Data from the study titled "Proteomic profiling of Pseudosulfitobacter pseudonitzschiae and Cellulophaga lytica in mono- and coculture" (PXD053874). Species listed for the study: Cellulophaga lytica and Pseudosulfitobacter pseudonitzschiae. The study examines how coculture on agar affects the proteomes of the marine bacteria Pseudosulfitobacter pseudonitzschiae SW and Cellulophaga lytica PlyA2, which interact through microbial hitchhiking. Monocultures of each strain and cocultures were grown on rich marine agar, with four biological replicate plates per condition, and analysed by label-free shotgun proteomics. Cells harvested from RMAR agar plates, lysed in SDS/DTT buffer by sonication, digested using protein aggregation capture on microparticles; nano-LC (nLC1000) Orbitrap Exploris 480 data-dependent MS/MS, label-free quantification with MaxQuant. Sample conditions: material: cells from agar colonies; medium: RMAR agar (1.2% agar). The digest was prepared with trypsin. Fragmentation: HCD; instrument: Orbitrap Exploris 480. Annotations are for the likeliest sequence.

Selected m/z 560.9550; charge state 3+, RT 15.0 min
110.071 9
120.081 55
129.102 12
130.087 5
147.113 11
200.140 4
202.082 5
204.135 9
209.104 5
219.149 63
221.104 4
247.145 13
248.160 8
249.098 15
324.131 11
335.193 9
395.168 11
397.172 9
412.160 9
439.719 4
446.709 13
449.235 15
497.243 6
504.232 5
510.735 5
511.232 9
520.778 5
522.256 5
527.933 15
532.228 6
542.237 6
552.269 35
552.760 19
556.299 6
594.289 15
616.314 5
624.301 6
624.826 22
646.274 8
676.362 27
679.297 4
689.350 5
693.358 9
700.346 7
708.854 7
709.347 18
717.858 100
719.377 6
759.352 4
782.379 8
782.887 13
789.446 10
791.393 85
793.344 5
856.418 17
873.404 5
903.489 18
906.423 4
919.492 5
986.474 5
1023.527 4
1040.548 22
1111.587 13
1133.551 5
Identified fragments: 147.113 (y1), 248.160 (y2), 335.193 (y3), 449.235 (y4), 676.362 (y6), 789.446 (y7), 903.489 (y8), 1040.548 (y9), 520.778 (y9++), 1111.587 (y10), 556.299 (y10++), 624.826 (y11++), 689.350 (y12++), 717.858 (y13++), 791.393 (y14++), 527.933 (y14+++), 247.145 (b2), 446.709 (b8++), 129.102 (y1-H2O), 130.087 (y1-NH3), 1023.527 (y9-NH3), 616.314 (y11-NH3++), 708.854 (y13-H2O++), 709.347 (y13-NH3++), 782.887 (y14-NH3++), 219.149 (a2), 202.082 (internal-NS), 209.104 (internal-HA), 324.131 (internal-GEH), 395.168 (internal-GEHA), 110.071 (immonium H), 120.081 (immonium F)
ID: VFGEHAHNININSTK [99%]
Elemental formula: C73H113N23O23; Theoretical neutral mass: 1679.8380 Da; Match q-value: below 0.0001; Species: Cellulophaga lytica; Residues the ladder does not order: N10-I11